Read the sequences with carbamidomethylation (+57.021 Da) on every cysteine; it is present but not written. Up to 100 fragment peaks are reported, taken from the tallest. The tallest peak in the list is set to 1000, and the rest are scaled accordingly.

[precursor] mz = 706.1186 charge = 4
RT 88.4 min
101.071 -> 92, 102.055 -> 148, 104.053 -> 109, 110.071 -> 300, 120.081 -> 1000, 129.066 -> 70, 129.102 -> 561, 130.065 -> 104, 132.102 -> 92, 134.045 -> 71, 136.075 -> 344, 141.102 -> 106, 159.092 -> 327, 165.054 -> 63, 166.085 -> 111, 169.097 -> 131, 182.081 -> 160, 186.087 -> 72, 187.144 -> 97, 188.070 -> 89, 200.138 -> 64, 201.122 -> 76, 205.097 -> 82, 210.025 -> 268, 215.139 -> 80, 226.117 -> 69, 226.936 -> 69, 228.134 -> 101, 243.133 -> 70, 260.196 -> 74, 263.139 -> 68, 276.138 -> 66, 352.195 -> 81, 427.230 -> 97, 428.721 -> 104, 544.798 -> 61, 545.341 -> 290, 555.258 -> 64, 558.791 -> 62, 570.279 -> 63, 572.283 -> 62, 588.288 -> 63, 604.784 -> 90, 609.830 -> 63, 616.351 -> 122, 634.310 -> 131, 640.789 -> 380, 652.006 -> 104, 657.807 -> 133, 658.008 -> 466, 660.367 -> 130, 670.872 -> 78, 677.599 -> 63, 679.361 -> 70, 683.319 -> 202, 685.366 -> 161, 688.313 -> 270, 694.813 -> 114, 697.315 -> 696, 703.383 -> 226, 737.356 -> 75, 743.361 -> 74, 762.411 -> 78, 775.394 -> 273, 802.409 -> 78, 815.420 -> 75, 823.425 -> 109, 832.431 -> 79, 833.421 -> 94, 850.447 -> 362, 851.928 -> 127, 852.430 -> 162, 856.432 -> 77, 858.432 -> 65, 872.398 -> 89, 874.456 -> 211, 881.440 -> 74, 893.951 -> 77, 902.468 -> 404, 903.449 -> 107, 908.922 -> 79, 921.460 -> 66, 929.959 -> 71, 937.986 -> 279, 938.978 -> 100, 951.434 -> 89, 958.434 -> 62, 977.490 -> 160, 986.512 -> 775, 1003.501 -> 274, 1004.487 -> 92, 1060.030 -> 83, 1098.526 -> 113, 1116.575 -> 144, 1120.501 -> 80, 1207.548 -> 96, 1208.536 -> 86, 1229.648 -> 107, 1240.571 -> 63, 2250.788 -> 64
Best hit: M(ox)KLNISFPATGCQKLIEVDDERKL
Confidence: 99%
Calculated mass: 2820.4514 Da; Precursor mass error: -2.2 ppm; Explained intensity: 49%; Bond coverage: 16 of 23; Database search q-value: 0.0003; Species: Homo sapiens; Order not shown by the fragments: M1-K2, L3-I5, C12-L15, E21-R22
Assignments: 101.071 -> immonium Q, 102.055 -> immonium E, 104.053 -> immonium M, 120.081 -> immonium F, 132.102 -> y1, 141.102 -> PA-CO internal, 169.097 -> PA internal, 200.138 -> y3-NH3^2+, 201.122 -> IS internal, 228.134 -> LN internal, 243.133 -> b4-H2O^2+, 260.196 -> y2, 276.138 -> b2, 352.195 -> b6^2+, 545.341 -> y4, 558.791 -> y9^2+, 616.351 -> b5, 658.008 -> y17^3+, 660.367 -> y5, 670.872 -> y11-NH3^2+, 685.366 -> b6-H2O, 703.383 -> b6, 775.394 -> y6, 823.425 -> y13^2+, 832.431 -> b7-H2O, 833.421 -> b7-NH3, 850.447 -> b7, 851.928 -> y14^2+, 852.430 -> y14^2+ iso1, 874.456 -> y7, 893.951 -> y15-NH3^2+, 902.468 -> y15^2+, 937.986 -> y16^2+, 977.490 -> y17-H2O^2+, 986.512 -> y17^2+, 1003.501 -> y8, 1060.030 -> y18^2+, 1116.575 -> y9

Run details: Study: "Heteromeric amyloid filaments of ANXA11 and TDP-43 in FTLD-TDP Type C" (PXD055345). Species sampled: Homo sapiens. Sample conditions: material: prefrontal cortex, sarkosyl-insoluble filament extract; clinical group: FTLD-TDP type C; extract: sarkosyl-insoluble, chymotrypsin digest; fraction: 1. The proteins had been digested by chymotrypsin. The fragmentation method was HCD, and the measurements were made on Q Exactive Plus.